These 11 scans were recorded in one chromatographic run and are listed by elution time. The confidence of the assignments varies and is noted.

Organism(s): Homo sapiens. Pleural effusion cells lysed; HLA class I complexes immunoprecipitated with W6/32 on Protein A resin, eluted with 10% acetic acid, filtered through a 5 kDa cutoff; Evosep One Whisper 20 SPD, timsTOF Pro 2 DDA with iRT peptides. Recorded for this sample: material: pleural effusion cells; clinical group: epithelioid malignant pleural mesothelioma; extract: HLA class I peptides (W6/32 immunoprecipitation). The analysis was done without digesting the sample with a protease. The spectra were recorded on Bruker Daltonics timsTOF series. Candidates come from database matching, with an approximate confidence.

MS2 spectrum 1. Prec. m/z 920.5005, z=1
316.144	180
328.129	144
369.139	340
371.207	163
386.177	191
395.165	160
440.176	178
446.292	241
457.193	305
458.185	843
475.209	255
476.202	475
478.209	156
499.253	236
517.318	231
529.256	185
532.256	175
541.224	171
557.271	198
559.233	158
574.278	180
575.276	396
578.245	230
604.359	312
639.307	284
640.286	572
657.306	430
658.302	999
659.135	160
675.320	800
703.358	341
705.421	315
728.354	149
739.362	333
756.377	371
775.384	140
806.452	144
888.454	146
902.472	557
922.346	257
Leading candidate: NTTSAVTVK (near certain)
What each peak is: 446.292 = y4; 604.359 = y6; 806.452 = y8; 475.209 = b5; 574.278 = b6; 675.320 = b7; 457.193 = b5-H2O; 458.185 = b5-NH3; 657.306 = b7-H2O; 658.302 = b7-NH3; 756.377 = b8-H2O

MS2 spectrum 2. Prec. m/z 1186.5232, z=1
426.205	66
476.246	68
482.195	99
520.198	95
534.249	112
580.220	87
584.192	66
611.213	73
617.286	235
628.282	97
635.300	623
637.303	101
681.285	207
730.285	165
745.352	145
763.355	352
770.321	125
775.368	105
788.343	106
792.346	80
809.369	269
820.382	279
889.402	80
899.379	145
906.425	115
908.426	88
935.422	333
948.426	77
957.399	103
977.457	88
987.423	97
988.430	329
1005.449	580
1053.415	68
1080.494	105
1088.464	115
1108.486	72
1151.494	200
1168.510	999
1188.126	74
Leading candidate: ETFKEQGNAY (near certain)
What each peak is: 681.285 = y6; 809.369 = y7; 635.300 = b5; 763.355 = b6; 820.382 = b7; 1005.449 = b9; 792.346 = y7-NH3; 617.286 = b5-H2O; 745.352 = b6-H2O; 987.423 = b9-H2O; 988.430 = b9-NH3; 977.457 = a9; 1168.510 = prec-H2O

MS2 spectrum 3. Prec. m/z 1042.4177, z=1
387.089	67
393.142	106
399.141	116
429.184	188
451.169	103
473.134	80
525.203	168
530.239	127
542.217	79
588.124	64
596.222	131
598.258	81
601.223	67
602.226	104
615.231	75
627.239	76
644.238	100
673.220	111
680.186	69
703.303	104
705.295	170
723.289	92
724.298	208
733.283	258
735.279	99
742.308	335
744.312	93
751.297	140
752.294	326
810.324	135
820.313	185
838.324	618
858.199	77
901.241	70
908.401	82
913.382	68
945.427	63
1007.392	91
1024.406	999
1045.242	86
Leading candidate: EGNPDTHSW (near certain)
What each peak is: 429.184 = y3; 530.239 = y4; 742.308 = y6; 913.382 = y8; 751.297 = b7; 838.324 = b8; 627.239 = y5-H2O; 724.298 = y6-H2O; 596.222 = b6-H2O; 733.283 = b7-H2O; 820.313 = b8-H2O; 810.324 = a8; 1024.406 = prec-H2O

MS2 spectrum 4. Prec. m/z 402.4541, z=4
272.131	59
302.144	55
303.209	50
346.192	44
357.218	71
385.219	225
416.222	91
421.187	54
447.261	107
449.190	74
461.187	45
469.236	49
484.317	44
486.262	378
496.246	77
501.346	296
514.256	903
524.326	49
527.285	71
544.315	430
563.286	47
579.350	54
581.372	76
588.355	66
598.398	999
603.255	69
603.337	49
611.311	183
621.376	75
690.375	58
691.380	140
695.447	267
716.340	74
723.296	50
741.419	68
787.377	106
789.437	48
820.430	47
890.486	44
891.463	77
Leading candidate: SSHHPGIAEFPSRGK (near certain)
What each peak is: 447.261 = y4; 544.315 = y5; 691.380 = y6; 346.192 = y6^2; 820.430 = y7; 891.463 = y8; 449.190 = b4; 603.255 = b6; 716.340 = b7; 787.377 = b8; 527.285 = y5-NH3; 421.187 = a4

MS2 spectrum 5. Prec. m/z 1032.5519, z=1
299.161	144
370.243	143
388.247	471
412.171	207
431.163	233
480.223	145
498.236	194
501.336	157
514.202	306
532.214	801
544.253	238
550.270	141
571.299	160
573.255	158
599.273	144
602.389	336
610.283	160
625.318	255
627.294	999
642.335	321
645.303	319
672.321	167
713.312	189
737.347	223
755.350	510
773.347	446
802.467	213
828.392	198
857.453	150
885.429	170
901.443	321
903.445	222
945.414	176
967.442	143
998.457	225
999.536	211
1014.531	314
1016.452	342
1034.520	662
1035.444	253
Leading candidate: TEAETIQKL (near certain)
What each peak is: 388.247 = y3; 501.336 = y4; 602.389 = y5; 802.467 = y7; 431.163 = b4; 532.214 = b5; 645.303 = b6; 773.347 = b7; 901.443 = b8; 370.243 = y3-H2O; 514.202 = b5-H2O; 627.294 = b6-H2O; 755.350 = b7-H2O; 1014.531 = prec-H2O

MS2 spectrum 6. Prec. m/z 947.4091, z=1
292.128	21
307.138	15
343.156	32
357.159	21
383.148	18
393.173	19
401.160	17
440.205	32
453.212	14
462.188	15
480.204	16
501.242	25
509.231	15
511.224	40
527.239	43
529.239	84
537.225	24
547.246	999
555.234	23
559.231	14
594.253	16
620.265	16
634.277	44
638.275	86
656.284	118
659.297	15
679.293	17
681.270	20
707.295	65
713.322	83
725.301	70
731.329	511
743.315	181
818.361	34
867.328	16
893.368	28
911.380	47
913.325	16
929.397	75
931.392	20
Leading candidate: ESPSPGTSW (near certain)
What each peak is: 292.128 = y2; 393.173 = y3; 547.246 = y5; 634.277 = y6; 731.329 = y7; 818.361 = y8; 401.160 = b4; 555.234 = b6; 656.284 = b7; 743.315 = b8; 529.239 = y5-H2O; 713.322 = y7-H2O; 383.148 = b4-H2O; 480.204 = b5-H2O; 537.225 = b6-H2O; 638.275 = b7-H2O; 725.301 = b8-H2O; 527.239 = a6; 929.397 = prec-H2O; 343.156 = internal-SPGT; 440.205 = internal-PSPGT

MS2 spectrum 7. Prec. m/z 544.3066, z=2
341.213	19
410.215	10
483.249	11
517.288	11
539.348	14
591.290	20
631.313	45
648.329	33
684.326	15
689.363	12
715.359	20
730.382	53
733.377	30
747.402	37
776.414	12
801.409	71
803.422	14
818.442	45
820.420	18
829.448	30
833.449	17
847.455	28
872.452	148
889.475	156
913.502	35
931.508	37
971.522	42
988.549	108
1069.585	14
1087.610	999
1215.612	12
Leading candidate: VVAAVMWRR (near certain)
What each peak is: 517.288 = y3; 648.329 = y4; 747.402 = y5; 818.442 = y6; 889.475 = y7; 988.549 = y8; 341.213 = b4; 913.502 = b8; 631.313 = y4-NH3; 730.382 = y5-NH3; 801.409 = y6-NH3; 872.452 = y7-NH3; 971.522 = y8-NH3; 1087.610 = prec

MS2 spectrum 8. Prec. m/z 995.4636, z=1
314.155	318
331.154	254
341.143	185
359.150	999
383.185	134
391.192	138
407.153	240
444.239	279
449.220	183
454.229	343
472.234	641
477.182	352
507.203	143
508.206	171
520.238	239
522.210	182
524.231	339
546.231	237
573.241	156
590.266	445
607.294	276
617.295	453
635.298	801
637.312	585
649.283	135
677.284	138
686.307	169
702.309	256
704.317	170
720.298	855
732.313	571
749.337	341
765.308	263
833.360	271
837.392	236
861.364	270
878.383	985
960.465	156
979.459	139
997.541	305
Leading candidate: SAAEIYNEV (near certain)
What each peak is: 524.231 = y4; 637.312 = y5; 837.392 = y7; 359.150 = b4; 472.234 = b5; 635.298 = b6; 749.337 = b7; 878.383 = b8; 507.203 = y4-NH3; 341.143 = b4-H2O; 454.229 = b5-H2O; 617.295 = b6-H2O; 732.313 = b7-NH3; 861.364 = b8-NH3; 331.154 = a4; 444.239 = a5; 607.294 = a6; 391.192 = internal-IYN; 407.153 = internal-YNE; 520.238 = internal-EIYN

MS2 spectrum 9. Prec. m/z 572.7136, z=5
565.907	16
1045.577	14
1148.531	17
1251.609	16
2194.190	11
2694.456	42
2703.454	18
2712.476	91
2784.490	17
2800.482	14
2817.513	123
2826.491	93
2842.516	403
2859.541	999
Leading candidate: RNTTGTGRMRHLKIVYRRFRHGF (toss-up)
What each peak is: 2703.454 = y22; 2694.456 = b22; 1251.609 = b11-NH3; 2859.541 = prec

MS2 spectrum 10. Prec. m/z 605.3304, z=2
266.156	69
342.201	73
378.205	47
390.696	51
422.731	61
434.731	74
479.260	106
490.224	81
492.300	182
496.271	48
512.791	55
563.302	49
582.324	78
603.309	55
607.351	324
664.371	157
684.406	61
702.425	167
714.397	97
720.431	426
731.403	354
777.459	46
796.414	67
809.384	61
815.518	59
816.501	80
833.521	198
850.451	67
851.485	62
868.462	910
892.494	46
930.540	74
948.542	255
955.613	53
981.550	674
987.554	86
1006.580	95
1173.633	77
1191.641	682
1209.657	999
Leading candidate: EVIHKLLDGW (near certain)
What each peak is: 490.224 = y4; 603.309 = y5; 731.403 = y6; 868.462 = y7; 434.731 = y7^2; 981.550 = y8; 342.201 = b3; 479.260 = b4; 607.351 = b5; 720.431 = b6; 833.521 = b7; 948.542 = b8; 850.451 = y7-H2O; 702.425 = b6-H2O; 815.518 = b7-H2O; 816.501 = b7-NH3; 930.540 = b8-H2O; 987.554 = b9-H2O; 1209.657 = prec; 266.156 = internal-HK

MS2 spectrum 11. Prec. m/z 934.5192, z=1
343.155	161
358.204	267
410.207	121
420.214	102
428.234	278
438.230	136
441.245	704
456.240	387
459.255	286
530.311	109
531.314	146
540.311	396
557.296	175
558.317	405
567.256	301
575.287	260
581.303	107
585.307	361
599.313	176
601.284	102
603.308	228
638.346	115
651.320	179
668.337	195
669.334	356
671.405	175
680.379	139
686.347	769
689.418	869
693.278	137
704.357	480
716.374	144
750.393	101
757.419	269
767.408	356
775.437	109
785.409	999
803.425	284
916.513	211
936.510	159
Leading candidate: SSAPIFTVI (near certain)
What each peak is: 689.418 = y6; 343.155 = b4; 456.240 = b5; 603.308 = b6; 704.357 = b7; 803.425 = b8; 671.405 = y6-H2O; 438.230 = b5-H2O; 585.307 = b6-H2O; 686.347 = b7-H2O; 785.409 = b8-H2O; 775.437 = a8; 916.513 = prec-H2O; 358.204 = internal-PIF; 459.255 = internal-PIFT; 558.317 = internal-PIFTV